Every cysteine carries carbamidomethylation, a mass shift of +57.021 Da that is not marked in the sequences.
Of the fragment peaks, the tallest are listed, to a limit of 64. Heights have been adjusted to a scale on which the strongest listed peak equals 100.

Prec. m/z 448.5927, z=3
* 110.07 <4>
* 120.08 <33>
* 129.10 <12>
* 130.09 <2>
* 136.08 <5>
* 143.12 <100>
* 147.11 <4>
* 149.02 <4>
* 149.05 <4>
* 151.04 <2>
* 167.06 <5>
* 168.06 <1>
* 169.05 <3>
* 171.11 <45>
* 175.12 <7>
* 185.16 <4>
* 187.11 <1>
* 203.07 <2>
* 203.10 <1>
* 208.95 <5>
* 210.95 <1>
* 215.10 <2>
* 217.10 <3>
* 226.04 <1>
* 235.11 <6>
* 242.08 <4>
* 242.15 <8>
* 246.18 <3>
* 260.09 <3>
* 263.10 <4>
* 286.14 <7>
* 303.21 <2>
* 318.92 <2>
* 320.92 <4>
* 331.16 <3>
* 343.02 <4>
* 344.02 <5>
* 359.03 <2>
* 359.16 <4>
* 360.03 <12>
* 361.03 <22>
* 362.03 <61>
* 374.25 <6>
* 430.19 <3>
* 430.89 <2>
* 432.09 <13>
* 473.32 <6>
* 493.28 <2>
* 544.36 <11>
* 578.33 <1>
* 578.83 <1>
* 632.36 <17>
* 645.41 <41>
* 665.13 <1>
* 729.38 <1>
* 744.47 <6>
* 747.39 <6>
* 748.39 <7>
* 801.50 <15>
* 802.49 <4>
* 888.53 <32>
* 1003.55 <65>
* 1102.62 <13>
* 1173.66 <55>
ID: AVAVDSGVTAVAKR (confidence 99%)
Modified residues: none | Chemical formula: C57H102N18O19 | Calculated mass: 1342.7569 Da | Mass error: -0.4 ppm | Bonds covered: 12 of 13 | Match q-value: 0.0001 | Protein: DNA-directed RNA polymerase subunit beta (rpoB, P0A8V4) | Position in protein: 707-720 | Species: Escherichia coli | Measured neutral mass: 1342.756 Da
Annotation: 143.12 -> a2; 171.11 -> b2; 175.12 -> y1; 187.11 -> VD-28 internal; 203.07 -> DS internal; 215.10 -> VD internal; 242.08 -> DSG-18 internal; 242.15 -> b3; 260.09 -> DSG internal; 286.14 -> AVD internal; 303.21 -> y2; 359.16 -> VDSG internal; 374.25 -> y3; 473.32 -> y4; 493.28 -> y10-18^2; 544.36 -> y5; 578.33 -> y12-18^2; 578.83 -> y12-18^2 M+1; 645.41 -> y6; 744.47 -> y7; 801.50 -> y8; 888.53 -> y9; 1003.55 -> y10; 1102.62 -> y11; 1173.66 -> y12

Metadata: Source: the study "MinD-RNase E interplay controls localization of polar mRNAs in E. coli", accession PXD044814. The sample material stems from Escherichia coli. Sample details: strain: chi1488 (minicell-producing); material: minicells (cell poles); extract: anti-GFP pull-down of MS2-GFP-bound RNA, on-bead tryptic digest. The peptides result from digestion with trypsin. Instrument used: Q Exactive Plus. Charge deconvolution was applied to those fragments whose charge was readable.